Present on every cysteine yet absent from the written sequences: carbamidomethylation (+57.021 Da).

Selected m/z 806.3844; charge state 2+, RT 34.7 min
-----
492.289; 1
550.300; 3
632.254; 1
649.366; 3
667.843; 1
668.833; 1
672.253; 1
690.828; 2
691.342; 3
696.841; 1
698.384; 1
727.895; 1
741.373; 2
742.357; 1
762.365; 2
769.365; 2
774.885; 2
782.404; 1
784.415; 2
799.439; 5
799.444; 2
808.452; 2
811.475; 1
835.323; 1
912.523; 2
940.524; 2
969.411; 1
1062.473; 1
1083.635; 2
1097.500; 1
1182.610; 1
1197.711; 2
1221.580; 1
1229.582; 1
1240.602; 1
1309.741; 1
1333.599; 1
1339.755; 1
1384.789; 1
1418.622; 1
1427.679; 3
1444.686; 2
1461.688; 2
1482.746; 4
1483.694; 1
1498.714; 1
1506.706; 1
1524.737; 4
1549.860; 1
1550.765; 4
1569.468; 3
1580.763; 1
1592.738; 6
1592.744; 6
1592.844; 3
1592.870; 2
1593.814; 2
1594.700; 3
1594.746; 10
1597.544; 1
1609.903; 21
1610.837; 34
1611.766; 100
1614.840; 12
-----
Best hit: SPEDQ[Deamidated]NYKVFLDR
Chance of being right: 0.35
Other candidates: SPEDQN[Deamidated]YKVFLDR (0.15)
The site of the modification is ambiguous.
Explained peaks for the leading candidate: 550.300 (y4), 649.366 (y5), 940.524 (y7), 1427.679 (y11), 1524.737 (y12), 672.253 (b6), 835.323 (b7), 1062.473 (b9), 1506.706 (y12-H2O), 1611.766 (precursor)

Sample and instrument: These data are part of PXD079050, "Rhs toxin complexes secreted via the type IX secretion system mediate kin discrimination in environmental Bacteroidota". The sample analysed here came from Chryseobacterium nematophagum. Digestion of the proteins employed trypsin. Instrument for these spectra: timsTOF HT.